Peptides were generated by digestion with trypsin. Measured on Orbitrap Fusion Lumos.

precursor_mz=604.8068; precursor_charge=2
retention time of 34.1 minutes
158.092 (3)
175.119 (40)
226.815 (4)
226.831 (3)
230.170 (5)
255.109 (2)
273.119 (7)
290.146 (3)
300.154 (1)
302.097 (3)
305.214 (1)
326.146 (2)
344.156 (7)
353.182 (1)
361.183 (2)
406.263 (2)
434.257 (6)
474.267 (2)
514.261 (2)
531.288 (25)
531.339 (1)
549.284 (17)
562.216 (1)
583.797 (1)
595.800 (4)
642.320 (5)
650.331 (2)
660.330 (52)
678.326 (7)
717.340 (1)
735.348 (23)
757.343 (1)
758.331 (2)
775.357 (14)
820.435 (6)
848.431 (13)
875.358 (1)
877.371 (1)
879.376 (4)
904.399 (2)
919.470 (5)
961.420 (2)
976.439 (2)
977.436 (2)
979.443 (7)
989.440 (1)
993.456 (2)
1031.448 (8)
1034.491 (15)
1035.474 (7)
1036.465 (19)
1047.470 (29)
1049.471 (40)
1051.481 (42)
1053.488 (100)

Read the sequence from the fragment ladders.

At charge 2+, a precursor m/z of 604.8068 gives a neutral mass of 1207.599 Da.

From a start of water plus a proton (19.018), the y ions read from the C-terminal end:
y1 175.119: +156.101 = R
y2 290.146: +115.027 = D
y3 361.183: +71.037 = A
y4 474.267: +113.084 = L/I
y5 531.288: +57.021 = G
y6 660.330: +129.042 = E
y7 775.357: +115.027 = D
Between the last y ion and the whole peptide (MH+): 433.25 = E with the terminal +304.21

b-ion series, N-terminus onward, starting at 1.007 (a proton):
b1 434.257: +433.250 = E with the terminal +304.21
b2 549.284: +115.027 = D
b3 678.326: +129.042 = E
b4 735.348: +57.022 = G
b5 848.431: +113.083 = L/I
b6 919.470: +71.039 = A
b7 1034.491: +115.021 = D
Last b ion to MH+ minus water: 156.10 = R

Calculated mass 1207.601 Da; matched peptide [+304.2071]-EDEGLADR. The steps do not tell L from I, so the letters chosen there are not shown by the ladders.

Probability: 99%
Peak identities: 175.119 y1; 290.146 y2; 361.183 y3; 474.267 y4; 531.288 y5; 660.330 y6; 775.357 y7; 434.257 b1; 549.284 b2; 678.326 b3; 735.348 b4; 848.431 b5; 919.470 b6; 1034.491 b7; 158.092 y1-NH3; 273.119 y2-NH3; 344.156 y3-NH3; 514.261 y5-NH3; 642.320 y6-H2O; 757.343 y7-H2O; 758.331 y7-NH3; 717.340 b4-H2O; 406.263 a1; 650.331 a3; 820.435 a5; 595.800 precursor-H2O++; 300.154 EGL internal; 302.097 DEG internal; 305.214 cleaved tag